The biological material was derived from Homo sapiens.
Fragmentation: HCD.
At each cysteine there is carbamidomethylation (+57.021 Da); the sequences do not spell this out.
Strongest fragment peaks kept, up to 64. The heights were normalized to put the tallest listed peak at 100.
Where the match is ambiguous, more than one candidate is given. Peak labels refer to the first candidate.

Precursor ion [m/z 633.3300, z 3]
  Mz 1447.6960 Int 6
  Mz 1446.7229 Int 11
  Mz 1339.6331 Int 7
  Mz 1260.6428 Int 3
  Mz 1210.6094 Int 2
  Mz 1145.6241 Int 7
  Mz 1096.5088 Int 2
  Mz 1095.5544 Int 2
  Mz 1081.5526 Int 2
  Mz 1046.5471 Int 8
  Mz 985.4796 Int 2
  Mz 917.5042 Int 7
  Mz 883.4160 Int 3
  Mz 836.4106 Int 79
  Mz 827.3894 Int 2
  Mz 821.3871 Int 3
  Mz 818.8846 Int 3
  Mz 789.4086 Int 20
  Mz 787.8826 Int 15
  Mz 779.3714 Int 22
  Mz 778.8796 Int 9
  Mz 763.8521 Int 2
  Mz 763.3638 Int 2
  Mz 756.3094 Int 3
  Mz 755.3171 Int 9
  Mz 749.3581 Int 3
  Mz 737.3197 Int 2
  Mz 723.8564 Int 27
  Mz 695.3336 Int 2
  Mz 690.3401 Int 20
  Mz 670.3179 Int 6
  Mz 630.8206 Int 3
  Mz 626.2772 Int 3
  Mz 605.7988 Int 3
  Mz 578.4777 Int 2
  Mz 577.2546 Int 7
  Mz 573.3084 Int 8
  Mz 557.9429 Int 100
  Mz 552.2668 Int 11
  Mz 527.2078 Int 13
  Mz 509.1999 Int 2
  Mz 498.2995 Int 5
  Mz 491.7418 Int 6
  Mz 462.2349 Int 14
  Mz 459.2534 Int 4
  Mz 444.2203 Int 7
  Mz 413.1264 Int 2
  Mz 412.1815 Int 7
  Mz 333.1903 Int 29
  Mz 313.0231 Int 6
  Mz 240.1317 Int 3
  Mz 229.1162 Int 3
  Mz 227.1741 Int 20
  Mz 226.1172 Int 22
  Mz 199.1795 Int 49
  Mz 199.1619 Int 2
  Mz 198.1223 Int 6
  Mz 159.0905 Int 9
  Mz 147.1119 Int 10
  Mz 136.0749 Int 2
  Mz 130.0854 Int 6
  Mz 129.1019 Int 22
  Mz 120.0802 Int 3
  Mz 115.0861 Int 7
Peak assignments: y1 147.11 | y2 333.19 | y3 462.23 | y4 577.25 | y5 690.34 | y6 789.41 | y7 917.50 | y7 2+ 459.25 | y8 1046.55 | y9 1145.62 | y9 2+ 573.31 | y10 1260.64 | y10 2+ 630.82 | y12 2+ 723.86 | y13 2+ 787.88 | y14 2+ 836.41 | y14 3+ 557.94 | b2 227.17 | y1-H2O 129.10 | y1-NH3 130.09 | y3-H2O 444.22 | y13-H2O 2+ 778.88 | y13-NH3 2+ 779.37 | a2 199.18 | internal-PQ-CO 198.12 | internal-PQ 226.12 | internal-VE 229.12 | internal-PQGE 412.18 | internal-PQGED 527.21 | internal-PQGEDV 626.28 | Imm-W 159.09
Interpretation: LLPQGEDVEKVLDEWK
P(correct): 0.99
PTMs: none
Monoisotopic mass: 1896.9833 Da
Precursor error: -8.0 ppm
Bond coverage: 13 of 15
Stretches of unproven order: G5-E6